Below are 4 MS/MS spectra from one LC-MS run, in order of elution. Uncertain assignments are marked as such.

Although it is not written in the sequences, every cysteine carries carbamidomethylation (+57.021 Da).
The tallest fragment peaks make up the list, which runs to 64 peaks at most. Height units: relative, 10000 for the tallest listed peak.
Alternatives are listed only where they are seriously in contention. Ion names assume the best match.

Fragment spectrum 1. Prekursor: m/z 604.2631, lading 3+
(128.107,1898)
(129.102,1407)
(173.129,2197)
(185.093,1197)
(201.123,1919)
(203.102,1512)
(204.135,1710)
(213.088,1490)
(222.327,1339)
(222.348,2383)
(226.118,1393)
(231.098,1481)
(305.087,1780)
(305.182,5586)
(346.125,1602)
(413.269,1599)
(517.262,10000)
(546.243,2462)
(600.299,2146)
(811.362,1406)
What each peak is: y1-H2O = 129.10, a2 = 173.13, internal DP-CO = 185.09, b2 = 201.12, internal TT = 203.10, y2 = 204.14, internal DP = 213.09, internal PQ = 226.12, internal TE = 231.10, y3 = 305.18, internal TED = 346.13, y5 = 517.26, b5 = 546.24, y6-CH4SO = 600.30, y7 = 811.36
Best match: VTTEDPQNDFM[+15.9949]PDTGK
Confidence: probable
Modified residues: oxidation on M11 | Error: -2.9 ppm | Protein match: Pyruvate carboxylase (pyc, Q9KWU4)

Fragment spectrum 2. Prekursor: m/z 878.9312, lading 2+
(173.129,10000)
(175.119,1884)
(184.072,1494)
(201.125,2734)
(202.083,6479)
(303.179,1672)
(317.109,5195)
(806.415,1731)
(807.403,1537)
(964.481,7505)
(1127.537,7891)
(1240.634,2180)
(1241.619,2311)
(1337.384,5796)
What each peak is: a2 = 173.13, y1 = 175.12, internal NS-H2O = 184.07, b2 = 201.13, internal NS = 202.08, y2 = 303.18, internal NSD = 317.11, y6 = 806.42, y8 = 964.48, y9 = 1127.54, y10 = 1240.63
Best match: SINSDLYSANEFIQR
Confidence: confident
Modified residues: none | Error: +2.9 ppm | Protein match: Fructosamine deglycase FrlB (frlB, O32157)

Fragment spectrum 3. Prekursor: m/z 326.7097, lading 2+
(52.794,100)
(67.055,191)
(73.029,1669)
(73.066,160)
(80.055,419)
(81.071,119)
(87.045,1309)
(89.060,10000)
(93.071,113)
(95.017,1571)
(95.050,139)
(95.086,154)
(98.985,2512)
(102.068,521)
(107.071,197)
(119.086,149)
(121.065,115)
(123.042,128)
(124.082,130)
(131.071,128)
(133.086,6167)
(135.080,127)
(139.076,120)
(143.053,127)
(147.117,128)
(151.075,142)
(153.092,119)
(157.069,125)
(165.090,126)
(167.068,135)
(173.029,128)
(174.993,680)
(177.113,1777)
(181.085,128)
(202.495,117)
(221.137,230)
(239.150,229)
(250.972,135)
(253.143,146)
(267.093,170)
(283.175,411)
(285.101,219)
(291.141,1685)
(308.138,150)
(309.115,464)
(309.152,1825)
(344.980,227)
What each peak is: nothing assigned
Best match: unassigned

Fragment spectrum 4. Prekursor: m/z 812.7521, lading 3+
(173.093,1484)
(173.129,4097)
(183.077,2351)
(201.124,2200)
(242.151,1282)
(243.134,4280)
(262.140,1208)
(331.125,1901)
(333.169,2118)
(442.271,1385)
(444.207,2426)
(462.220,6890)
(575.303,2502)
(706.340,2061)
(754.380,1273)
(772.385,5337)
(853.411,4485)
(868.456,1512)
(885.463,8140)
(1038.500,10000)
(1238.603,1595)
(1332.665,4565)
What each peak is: internal AT = 173.09, a2 = 173.13, b2 = 201.12, internal LQ = 242.15, internal LE = 243.13, y2 = 262.14, internal QSD = 331.13, b4 = 442.27, y4-H2O = 444.21, y4 = 462.22, y5 = 575.30, y6 = 706.34, b7-H2O = 754.38, b7 = 772.39, y7 = 853.41, b8-NH3 = 868.46, b8 = 885.46, y9 = 1038.50, y11 = 1238.60
Best match: ISLQSDQLLEATVGQFMIEADK
Confidence: confident
Modified residues: none | Error: +3.7 ppm | Protein match: Cyclic di-AMP receptor B (darB, O31698)

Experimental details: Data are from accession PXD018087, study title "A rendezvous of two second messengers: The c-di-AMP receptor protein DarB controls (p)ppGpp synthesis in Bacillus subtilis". The analysed material came from Bacillus subtilis subsp. subtilis str. 168. The proteins had been digested by trypsin. Fragmentation = HCD.